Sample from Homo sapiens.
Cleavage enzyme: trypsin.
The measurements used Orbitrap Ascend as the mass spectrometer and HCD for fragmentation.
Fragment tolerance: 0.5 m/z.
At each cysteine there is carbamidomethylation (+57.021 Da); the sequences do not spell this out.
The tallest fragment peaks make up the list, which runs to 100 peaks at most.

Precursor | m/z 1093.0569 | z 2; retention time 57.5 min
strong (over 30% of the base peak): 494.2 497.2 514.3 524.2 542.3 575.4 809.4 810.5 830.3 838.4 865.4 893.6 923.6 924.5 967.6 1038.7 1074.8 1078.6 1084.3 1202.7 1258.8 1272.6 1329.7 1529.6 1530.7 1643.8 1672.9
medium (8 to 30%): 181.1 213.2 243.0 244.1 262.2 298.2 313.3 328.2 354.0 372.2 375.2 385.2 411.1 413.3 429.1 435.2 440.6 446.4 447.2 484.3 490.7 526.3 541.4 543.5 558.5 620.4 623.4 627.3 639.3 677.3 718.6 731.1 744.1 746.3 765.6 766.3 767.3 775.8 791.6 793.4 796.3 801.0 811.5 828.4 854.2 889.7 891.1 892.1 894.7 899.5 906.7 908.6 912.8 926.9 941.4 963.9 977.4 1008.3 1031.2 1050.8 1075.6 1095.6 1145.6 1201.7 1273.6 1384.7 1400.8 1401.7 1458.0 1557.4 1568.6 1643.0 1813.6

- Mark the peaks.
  {"b4": 385.2, "y5": 620.4, "y13^2": 793.4, "a8": 828.4, "b8-18 or y7": 838.4, "a9": 899.5, "y8": 967.6, "y17^2": 1008.3, "y9-17": 1078.6, "prec-18^2": 1084.3, "y9": 1095.6, "y10": 1258.8, "y11": 1329.7, "b13-18": 1400.8, "y14": 1672.9}

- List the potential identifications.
  GIVDQSQQAYQEAFEISK[Label:13C(6)15N(2)]K[Label:13C(6)15N(2)] [99%]

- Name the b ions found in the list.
  b4.

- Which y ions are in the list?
  y5, y8, y9, y10, y11, y13, y14 and y17.

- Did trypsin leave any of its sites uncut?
  No missed sites.

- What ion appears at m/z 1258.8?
  You are looking at y10 at m/z 1258.8, which corresponds to the last 10 residues (YQEAFEISKK), charge 1+.